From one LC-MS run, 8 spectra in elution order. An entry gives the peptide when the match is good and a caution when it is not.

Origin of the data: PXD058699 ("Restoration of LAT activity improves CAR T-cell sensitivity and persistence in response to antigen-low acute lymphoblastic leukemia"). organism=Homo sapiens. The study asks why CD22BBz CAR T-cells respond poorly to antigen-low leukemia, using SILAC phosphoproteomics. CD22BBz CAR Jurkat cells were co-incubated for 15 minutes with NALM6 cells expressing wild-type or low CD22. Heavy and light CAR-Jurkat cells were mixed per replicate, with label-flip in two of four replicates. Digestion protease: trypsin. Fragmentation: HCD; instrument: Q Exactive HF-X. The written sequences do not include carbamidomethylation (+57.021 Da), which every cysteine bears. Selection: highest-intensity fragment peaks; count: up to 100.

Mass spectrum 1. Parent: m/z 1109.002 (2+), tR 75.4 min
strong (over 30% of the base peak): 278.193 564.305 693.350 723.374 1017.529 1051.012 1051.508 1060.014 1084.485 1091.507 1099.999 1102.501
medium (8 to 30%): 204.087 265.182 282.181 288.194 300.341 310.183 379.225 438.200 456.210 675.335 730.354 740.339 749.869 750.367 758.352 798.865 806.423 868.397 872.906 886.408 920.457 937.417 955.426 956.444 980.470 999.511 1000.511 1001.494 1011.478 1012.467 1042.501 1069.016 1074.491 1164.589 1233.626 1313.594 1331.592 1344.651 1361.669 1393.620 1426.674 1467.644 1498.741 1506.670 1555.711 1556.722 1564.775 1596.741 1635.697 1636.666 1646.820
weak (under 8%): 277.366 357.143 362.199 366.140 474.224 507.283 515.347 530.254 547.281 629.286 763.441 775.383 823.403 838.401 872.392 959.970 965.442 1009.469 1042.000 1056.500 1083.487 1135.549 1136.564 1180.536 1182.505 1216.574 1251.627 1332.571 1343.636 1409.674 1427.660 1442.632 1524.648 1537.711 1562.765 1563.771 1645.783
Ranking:
  EASSVFHQS[+79.9663]FPNIEGQNNK[+4.0251] (confidence 99%)
Peak labels: y2 at 265.182; b4-H2O at 357.143; y3-NH3 at 362.199; y3 at 379.225; b5-H2O at 456.210; b5 at 474.224; y4 at 507.283; y5-NH3 at 547.281; y5 at 564.305; y6-H2O at 675.335; y6 at 693.350; a7 at 730.354; b7-H2O at 740.339; y13-H3PO4++ at 749.869; y13-H3PO4++ 13C at 750.367; b7 at 758.352; y13++ at 798.865; y7 at 806.423; y14-H3PO4++ at 823.403; b8-H2O at 868.397; y14++ at 872.392; b8 at 886.408; y8 at 920.457; b9-H3PO4 at 955.426; y16-H2O++ at 956.444; y17-H3PO4++ at 959.970; y16++ at 965.442; y9-H2O at 999.511; y9-NH3 at 1000.511; y9 at 1017.529; prec-H3PO4++ at 1060.014; prec-H2O++ at 1099.999; b10-H3PO4 at 1102.501; y10 at 1164.589; y11-H3PO4 at 1233.626; b12-H3PO4 at 1313.594; y11 at 1331.592; y12-H3PO4 at 1361.669; b13-H3PO4 at 1426.674; y12-NH3 at 1442.632; y13-H3PO4 at 1498.741; b13-H2O at 1506.670; b13 at 1524.648; b14-H3PO4 at 1555.711; b14-H3PO4 13C at 1556.722; y13 at 1596.741; b14-H2O at 1635.697; b14-NH3 at 1636.666; y14-H3PO4 at 1645.783

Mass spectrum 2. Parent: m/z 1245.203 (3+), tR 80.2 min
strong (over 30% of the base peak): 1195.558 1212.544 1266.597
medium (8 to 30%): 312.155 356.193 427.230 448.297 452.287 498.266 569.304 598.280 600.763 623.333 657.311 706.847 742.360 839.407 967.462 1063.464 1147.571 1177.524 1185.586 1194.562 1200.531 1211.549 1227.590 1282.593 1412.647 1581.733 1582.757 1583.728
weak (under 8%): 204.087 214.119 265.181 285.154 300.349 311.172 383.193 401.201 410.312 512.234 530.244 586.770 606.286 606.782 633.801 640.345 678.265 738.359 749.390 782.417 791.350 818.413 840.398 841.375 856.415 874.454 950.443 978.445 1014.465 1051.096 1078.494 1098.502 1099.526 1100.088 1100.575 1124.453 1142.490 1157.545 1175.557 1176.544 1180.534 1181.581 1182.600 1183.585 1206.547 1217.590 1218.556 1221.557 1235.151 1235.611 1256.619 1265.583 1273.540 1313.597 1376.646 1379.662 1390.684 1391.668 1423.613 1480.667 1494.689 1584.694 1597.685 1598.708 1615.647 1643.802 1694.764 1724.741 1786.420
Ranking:
  ESIAESK[+4.0251]S[+79.9663]PEMSM[+15.9949]QEDCISDIAPMQTDEQTNK[+4.0251] (confidence 85%)
  ESIAES[+79.9663]K[+4.0251]SPEMSM[+15.9949]QEDCISDIAPMQTDEQTNK[+4.0251] (confidence 5%)
  ESIAESK[+4.0251]S[+79.9663]PEM[+15.9949]SMQEDCISDIAPMQTDEQTNK[+4.0251] (confidence 5%)
Peak labels (best match): y2 at 265.181; b3-H2O at 312.155; b4-H2O at 383.193; b4 at 401.201; b5-H2O at 512.234; b5 at 530.244; y10++ at 598.280; y5 at 623.333; y11++ at 633.801; y6 at 738.359; b7 at 749.390; b8-H3PO4 at 818.413; y7 at 839.407; y8-NH3 at 950.443; y8 at 967.462; y9 at 1098.502; b10 at 1142.490; b11-H3PO4 at 1175.557; y10-H2O at 1177.524; y10 at 1195.558; prec-H3PO4+++ at 1212.544; y11 at 1266.597; b11 at 1273.540; y12 at 1379.662; y13 at 1494.689; y14 at 1581.733

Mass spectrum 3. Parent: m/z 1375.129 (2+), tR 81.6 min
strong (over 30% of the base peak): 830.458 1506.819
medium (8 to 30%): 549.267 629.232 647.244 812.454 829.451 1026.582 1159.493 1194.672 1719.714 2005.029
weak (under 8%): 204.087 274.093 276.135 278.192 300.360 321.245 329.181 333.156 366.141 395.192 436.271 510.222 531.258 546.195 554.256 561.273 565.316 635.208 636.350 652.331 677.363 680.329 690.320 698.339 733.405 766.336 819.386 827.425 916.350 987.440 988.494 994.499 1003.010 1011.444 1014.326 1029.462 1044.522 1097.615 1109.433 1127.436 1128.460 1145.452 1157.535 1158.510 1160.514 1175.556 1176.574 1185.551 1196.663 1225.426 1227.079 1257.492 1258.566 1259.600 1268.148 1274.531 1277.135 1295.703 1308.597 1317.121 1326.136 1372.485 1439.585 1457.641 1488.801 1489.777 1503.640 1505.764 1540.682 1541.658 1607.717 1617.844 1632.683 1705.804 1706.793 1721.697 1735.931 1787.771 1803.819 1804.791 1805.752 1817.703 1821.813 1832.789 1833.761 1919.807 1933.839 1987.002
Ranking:
  TPT[+79.9663]PST[+79.9663]PGDTQPNTPAPVPPAEDGIK[+4.0251] (confidence 30%)
  T[+79.9663]PTPST[+79.9663]PGDTQPNTPAPVPPAEDGIK[+4.0251] (confidence 25%)
  T[+79.9663]PTPS[+79.9663]TPGDTQPNTPAPVPPAEDGIK[+4.0251] (confidence 15%)
  T[+79.9663]PT[+79.9663]PSTPGDTQPNTPAPVPPAEDGIK[+4.0251] (confidence 15%)
Peak labels (best match): y3 at 321.245; int(PPAE) at 395.192; y4 at 436.271; int(PPAED) at 510.222; b5-H2O at 546.195; y5 at 565.316; int(PST[+79.9663]PGD) at 635.208; y6 at 636.350; b6-H3PO4 at 647.244; y7 at 733.405; y8-H2O at 812.454; y8 at 830.458; b9-H3PO4 at 916.350; y20-NH3++ at 994.499; y20++ at 1003.010; b9 at 1014.326; y10 at 1026.582; y21-H3PO4++ at 1044.522; y11 at 1097.615; b11-H3PO4 at 1145.452; y23-H2O++ at 1176.574; y23++ at 1185.551; y12 at 1194.672; b11-H2O at 1225.426; y24-H3PO4++ at 1227.079; y13 at 1295.703; prec-H3PO4++ at 1326.136; y15-H2O at 1488.801; y15-NH3 at 1489.777; y15 at 1506.819; y16-NH3 at 1617.844; y17 at 1735.931; b18-H3PO4 at 1821.813; b18 at 1919.807; y20-H2O at 1987.002; y20 at 2005.029

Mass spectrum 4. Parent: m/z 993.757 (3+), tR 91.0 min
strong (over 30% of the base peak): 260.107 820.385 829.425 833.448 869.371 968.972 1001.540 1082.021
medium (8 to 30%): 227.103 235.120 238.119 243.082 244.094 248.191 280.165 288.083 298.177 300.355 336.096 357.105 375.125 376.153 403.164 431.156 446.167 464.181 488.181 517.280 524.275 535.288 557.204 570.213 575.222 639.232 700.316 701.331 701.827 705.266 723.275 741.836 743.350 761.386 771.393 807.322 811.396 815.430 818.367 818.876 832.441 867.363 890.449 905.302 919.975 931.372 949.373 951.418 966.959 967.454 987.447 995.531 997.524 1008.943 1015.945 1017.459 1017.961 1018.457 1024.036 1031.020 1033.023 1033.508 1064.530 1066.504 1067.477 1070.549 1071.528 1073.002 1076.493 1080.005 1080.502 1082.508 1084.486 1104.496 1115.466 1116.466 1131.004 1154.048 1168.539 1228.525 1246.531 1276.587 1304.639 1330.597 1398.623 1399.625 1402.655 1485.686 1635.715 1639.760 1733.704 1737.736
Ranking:
  MQN[+0.9840]GFGSPEPSLPGT[+79.9663]PHS[+79.9663]PAPPSGGTWK (confidence 90%)
Peak labels: b2-NH3 at 243.082; b2 at 260.107; int(PSL-H2O) at 280.165; int(PSL) at 298.177; int(PGT[+79.9663]) at 336.096; int(PEPSL) at 524.275; b7-H2O at 705.266; b7 at 723.275; y8-H2O at 811.396; y16-H3PO4++ at 818.367; y16-H3PO4++ 13C at 818.876; y8 at 829.425; y16++ at 867.363; b9-H2O at 931.372; b9 at 949.373; y19-H3PO4++ at 966.959; y19-H3PO4++ 13C at 967.454; y10 at 997.524; y19++ at 1015.945; y21-H3PO4++ at 1080.005; y21-H3PO4++ 13C at 1080.502; b11-H2O at 1115.466; b12-H2O at 1228.525; b12 at 1246.531; y13 at 1398.623; y13 13C at 1399.625; y16-H3PO4 at 1635.715; y16 at 1733.704

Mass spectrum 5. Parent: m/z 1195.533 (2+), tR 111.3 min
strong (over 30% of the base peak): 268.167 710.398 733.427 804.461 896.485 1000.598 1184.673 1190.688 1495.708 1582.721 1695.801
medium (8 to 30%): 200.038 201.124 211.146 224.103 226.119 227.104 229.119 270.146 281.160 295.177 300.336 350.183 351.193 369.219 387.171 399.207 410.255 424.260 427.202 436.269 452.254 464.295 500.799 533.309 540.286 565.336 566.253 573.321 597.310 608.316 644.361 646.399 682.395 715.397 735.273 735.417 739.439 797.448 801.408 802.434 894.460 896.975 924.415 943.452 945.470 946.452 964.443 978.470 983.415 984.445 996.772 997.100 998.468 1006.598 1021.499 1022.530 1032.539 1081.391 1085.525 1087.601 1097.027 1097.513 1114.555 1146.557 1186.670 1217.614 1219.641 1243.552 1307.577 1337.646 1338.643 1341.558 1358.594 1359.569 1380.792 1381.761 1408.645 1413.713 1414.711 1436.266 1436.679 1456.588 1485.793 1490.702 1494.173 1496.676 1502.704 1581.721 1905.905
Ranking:
  VAS[+79.9663]M[+15.9949]PLISSTCDMVSAAYASTK[+4.0251] (confidence 99%)
Peak labels: b4-H3PO4 at 387.171; y4 at 410.255; y5 at 573.321; b6-H3PO4 at 597.310; y6 at 644.361; b7-H3PO4 at 710.398; y7 at 715.397; y8 at 802.434; b9-H2O at 964.443; y10 at 1032.539; y21-H3PO4++ at 1097.027; prec-H3PO4++ at 1146.557; y12 at 1307.577; y13 at 1408.645; b14-H3PO4 at 1490.702; y14 at 1495.708; y15 at 1582.721; y16 at 1695.801; y18 at 1905.905

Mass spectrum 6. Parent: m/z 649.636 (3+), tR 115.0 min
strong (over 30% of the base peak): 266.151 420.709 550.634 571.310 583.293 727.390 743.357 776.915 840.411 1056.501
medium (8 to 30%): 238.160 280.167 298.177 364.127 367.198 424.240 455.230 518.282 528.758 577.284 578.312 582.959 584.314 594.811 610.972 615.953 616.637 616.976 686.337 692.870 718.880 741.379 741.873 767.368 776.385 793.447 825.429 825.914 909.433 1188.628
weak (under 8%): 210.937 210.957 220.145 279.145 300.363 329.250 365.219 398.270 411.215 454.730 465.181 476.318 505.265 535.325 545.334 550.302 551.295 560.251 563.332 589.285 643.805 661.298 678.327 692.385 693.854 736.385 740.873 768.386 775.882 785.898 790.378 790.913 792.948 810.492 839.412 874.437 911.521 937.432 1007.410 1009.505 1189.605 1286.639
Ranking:
  TPVS[+79.9663]PVK[+4.0251]FS[+79.9663]PGDFWGR[+6.0201] (confidence 98%)
Peak labels: y2 at 238.160; b3-H2O at 280.167; b3 at 298.177; int(PVK[+4.0251]) at 329.250; int(PVS[+79.9663]) at 364.127; b4-H3PO4 at 367.198; y7++ at 420.709; y3 at 424.240; int(PVK[+4.0251]F) at 476.318; y9-H3PO4++ at 528.758; int(PVS[+79.9663]PV) at 560.251; y4 at 571.310; y10-H3PO4++ at 594.811; y15+++ at 615.953; prec-H3PO4+++ at 616.976; y10++ at 643.805; b6 at 661.298; y5 at 686.337; y12-H3PO4++ at 692.870; y6 at 743.357; b7-NH3 at 776.385; y14-H3PO4++ at 825.914; y7 at 840.411; y15-H3PO4++ at 874.437; y8-H3PO4 at 909.433; y8 at 1007.410; b9-H3PO4 at 1009.505; y9-H3PO4 at 1056.501; y10-H3PO4 at 1188.628

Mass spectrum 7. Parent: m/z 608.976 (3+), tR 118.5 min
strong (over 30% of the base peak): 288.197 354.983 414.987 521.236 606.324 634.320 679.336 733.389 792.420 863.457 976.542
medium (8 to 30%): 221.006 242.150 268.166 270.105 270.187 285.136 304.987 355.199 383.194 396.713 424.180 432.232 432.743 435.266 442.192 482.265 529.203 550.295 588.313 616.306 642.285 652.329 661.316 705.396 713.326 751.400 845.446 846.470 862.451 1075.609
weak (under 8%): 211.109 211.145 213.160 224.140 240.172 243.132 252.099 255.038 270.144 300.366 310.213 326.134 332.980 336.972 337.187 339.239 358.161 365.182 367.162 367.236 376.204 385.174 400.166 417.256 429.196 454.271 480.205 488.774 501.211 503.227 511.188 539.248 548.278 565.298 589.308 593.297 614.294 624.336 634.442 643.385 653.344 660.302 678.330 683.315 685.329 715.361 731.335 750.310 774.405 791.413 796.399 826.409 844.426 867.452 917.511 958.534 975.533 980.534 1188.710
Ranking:
  SS[+79.9663]LDGPIVLAIEDFHK[+4.0251] (confidence 65%)
  S[+79.9663]SLDGPIVLAIEDFHK[+4.0251] (confidence 35%)
Peak labels (best match): b2 at 255.038; int(GPI) at 268.166; b3-H3PO4 at 270.144; y2-H2O at 270.187; y2 at 288.197; int(PIV) at 310.213; int(IED) at 358.161; int(GPIV) at 367.236; int(LDGP) at 383.194; b4-H3PO4 at 385.174; y6++ at 396.713; y3-H2O at 417.256; int(AIED) at 429.196; y7++ at 432.232; y3 at 435.266; b5-H3PO4 at 442.192; y8++ at 488.774; int(EDFH) at 529.203; b6-H3PO4 at 539.248; y4 at 550.295; b7-H3PO4 at 652.329; y5 at 679.336; b7 at 750.310; b8-H3PO4 at 751.400; y6-H2O at 774.405; y6 at 792.420; y7-H2O at 845.446; y7 at 863.457; y8-H2O at 958.534; y8 at 976.542; y9 at 1075.609

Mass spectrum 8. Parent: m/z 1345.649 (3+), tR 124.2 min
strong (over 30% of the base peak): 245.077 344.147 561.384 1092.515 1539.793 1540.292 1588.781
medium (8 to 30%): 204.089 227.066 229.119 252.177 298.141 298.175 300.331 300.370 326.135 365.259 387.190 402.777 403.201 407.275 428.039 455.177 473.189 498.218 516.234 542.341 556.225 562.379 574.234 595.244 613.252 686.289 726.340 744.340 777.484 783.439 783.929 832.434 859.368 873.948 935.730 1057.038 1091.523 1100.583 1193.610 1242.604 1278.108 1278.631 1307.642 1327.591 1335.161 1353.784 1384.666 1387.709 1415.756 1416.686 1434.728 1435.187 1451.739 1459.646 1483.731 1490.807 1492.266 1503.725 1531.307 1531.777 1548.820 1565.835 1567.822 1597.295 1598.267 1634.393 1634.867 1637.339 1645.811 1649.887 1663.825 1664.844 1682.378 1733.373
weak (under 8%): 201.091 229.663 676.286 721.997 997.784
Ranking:
  EDVETGLDPLSLLATECTGGK[+4.0251]T[+79.9663]PDSEDK[+4.0251]LFS[+79.9663]PVIAR[+6.0201] (confidence 80%)
Peak labels: b2-H2O at 227.066; int(VE) at 229.119; b2 at 245.077; y2 at 252.177; int(PLS) at 298.175; b3-H2O at 326.135; b3 at 344.147; y3 at 365.259; int(VETG) at 387.190; b4-H2O at 455.177; b4 at 473.189; b5-H2O at 556.225; y5 at 561.384; b5 at 574.234; b6-H2O at 613.252; b7-H2O at 726.340; b7 at 744.340; y7-H3PO4 at 777.484; y14-H3PO4++ at 783.439; y14++ at 832.434; b8 at 859.368; y15-H3PO4++ at 873.948; y22-H3PO4++ at 1242.604; y23-H3PO4++ at 1278.108; b25-NH3++ at 1327.591; y12-H3PO4 at 1353.784; y12-NH3 at 1434.728; y12 at 1451.739; y26++ at 1483.731; b29-H3PO4++ at 1531.777; y28-H3PO4++ at 1539.793; y28-H3PO4++ 13C at 1540.292; y14-H3PO4 at 1565.835; y28++ at 1588.781; y29-H3PO4++ at 1597.295; y14-H2O at 1645.811; y14 at 1663.825; y31-H3PO4++ at 1682.378